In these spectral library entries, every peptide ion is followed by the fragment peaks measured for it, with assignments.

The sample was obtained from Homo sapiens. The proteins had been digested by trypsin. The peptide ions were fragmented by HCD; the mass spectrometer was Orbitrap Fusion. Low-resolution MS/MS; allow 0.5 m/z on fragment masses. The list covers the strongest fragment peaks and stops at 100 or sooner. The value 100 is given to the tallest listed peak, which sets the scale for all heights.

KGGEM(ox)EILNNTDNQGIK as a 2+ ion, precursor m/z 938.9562
[129.1]=17 y1-H2O
[130.1]=5
[147.1]=14 y1
[175.0]=8
[186.1]=5 b2
[187.1]=4
[213.2]=5
[240.0]=6
[243.1]=4
[244.2]=11
[258.1]=10
[272.2]=15
[312.0]=4
[316.2]=4
[317.2]=10 y3
[356.3]=5
[372.3]=5 b4
[380.0]=6
[420.2]=22
[445.2]=6
[448.3]=5
[449.8]=5
[455.2]=3
[475.2]=3
[531.2]=9
[548.2]=6
[559.2]=21 y5
[588.2]=5
[597.1]=6
[599.0]=12
[632.3]=7
[649.6]=6
[664.1]=6
[674.3]=9 y6
[689.5]=5
[695.5]=6
[719.5]=11
[723.3]=6
[749.4]=12
[761.3]=12 b7
[771.7]=7
[783.7]=7
[810.5]=12
[850.6]=7
[857.5]=7 b8-NH3
[874.5]=10 b8
[889.5]=17 y8
[898.7]=11
[906.1]=22
[907.1]=100
[929.7]=16 parent-H2O^2
[930.6]=56
[1003.4]=16 y9
[1004.4]=7 y9 isotope
[1053.6]=6
[1061.4]=9
[1094.5]=5
[1095.4]=5
[1103.8]=8
[1104.5]=9
[1105.5]=10
[1116.6]=18 y10
[1117.4]=7 y10 isotope
[1135.7]=10
[1216.4]=4
[1229.4]=6
[1230.5]=3
[1246.6]=5
[1249.6]=4
[1263.5]=18
[1318.4]=7 b12
[1319.6]=5 b12 isotope
[1325.7]=5
[1334.5]=3
[1362.8]=3
[1392.6]=5
[1441.6]=4
[1447.6]=4
[1457.6]=5
[1458.5]=7
[1459.4]=5
[1470.6]=4
[1504.5]=1
[1505.6]=1
[1516.8]=2
[1517.6]=5
[1518.6]=2
[1557.4]=1
[1605.9]=3
[1617.8]=2
[1619.8]=5
[1620.7]=2
[1683.7]=2
[1684.8]=2
[1730.6]=1
Match confidence: 99%

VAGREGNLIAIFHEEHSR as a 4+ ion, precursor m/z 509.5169
[136.1]=54
[143.2]=23 a2
[157.1]=35 y1-H2O
[175.1]=23 y1
[185.1]=43
[186.2]=25
[227.2]=21
[235.2]=33
[241.2]=23
[243.3]=14
[258.2]=41
[285.2]=14
[338.2]=12
[352.5]=11
[369.3]=17
[385.4]=30
[397.9]=59 y6^2
[399.2]=20 y3
[404.3]=27
[433.4]=12
[441.7]=13
[471.4]=56 y7^2
[485.3]=13 a5
[486.3]=11
[517.4]=20
[527.7]=16
[528.3]=34 y4
[563.5]=80 y9^2
[622.7]=67 y16^3
[646.3]=100 y17^3
[647.1]=20
[657.3]=40 y5
[658.3]=20 y5 isotope
[684.3]=35 b7
[704.4]=26
[769.5]=22 a8
[794.4]=41 y6
[795.4]=16 y6 isotope
[797.4]=37 b8
[798.5]=19 b8 isotope
[805.4]=9
[811.5]=13
[815.4]=8
[818.4]=11
[833.4]=16
[882.5]=14
[904.4]=14 y15^2
[905.4]=9
[924.5]=8
[941.4]=32 y7
[942.4]=22 y7 isotope
[995.6]=7
[1017.7]=2
[1054.6]=8 y8
[1055.5]=4 y8 isotope
[1056.7]=2
[1071.6]=3
[1072.7]=2
[1125.6]=10 y9
[1126.6]=7 y9 isotope
[1127.6]=3
[1142.7]=5
[1143.7]=3
[1144.7]=2
[1233.5]=1
Match confidence: 99%

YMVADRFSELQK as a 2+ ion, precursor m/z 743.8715
[120.2]=20 immonium F
[129.1]=69 y1-H2O
[130.1]=42
[136.1]=46
[147.1]=73 y1
[175.1]=20
[219.1]=43
[257.2]=35 y2-H2O
[258.1]=56 y2-NH3
[267.1]=100 a2
[275.2]=29 y2
[295.1]=74 b2
[355.2]=13
[360.3]=9
[362.2]=9
[387.3]=9
[388.3]=31 y3
[394.3]=19 b3
[408.2]=7
[446.2]=9
[454.3]=15 y7^2
[458.3]=8
[465.3]=7 b4
[485.4]=16
[522.3]=18
[523.3]=10
[550.4]=16 b9^2
[573.4]=11
[592.5]=12
[597.0]=39 y10^2
[604.4]=13 y5
[635.3]=12
[636.3]=14
[662.5]=27 y11^2
[687.8]=17
[689.5]=10
[711.4]=17
[734.6]=21
[735.6]=67
[765.4]=19
[805.4]=16
[829.4]=14
[851.2]=12
[876.4]=11
[893.4]=16
[894.4]=18
[907.5]=17 y7
[908.5]=13
[918.5]=13
[959.4]=13
[970.4]=13 b8
[975.1]=15
[1022.4]=23 y8
[1023.4]=30
[1046.5]=18
[1093.5]=35 y9
[1094.5]=27 y9 isotope
[1099.4]=81 b9
[1100.4]=60 b9 isotope
[1124.5]=14
[1175.5]=12 y10-NH3
[1184.6]=13
[1192.6]=44 y10
[1193.6]=32 y10 isotope
[1207.5]=4
[1212.5]=79 b10
[1213.5]=76 b10 isotope
[1271.5]=6
[1272.6]=3
[1277.4]=7
[1312.6]=14 a11
[1313.5]=16
[1340.6]=49 b11
[1341.6]=62
[1342.5]=15
[1359.6]=11
[1438.0]=1
Match confidence: 99%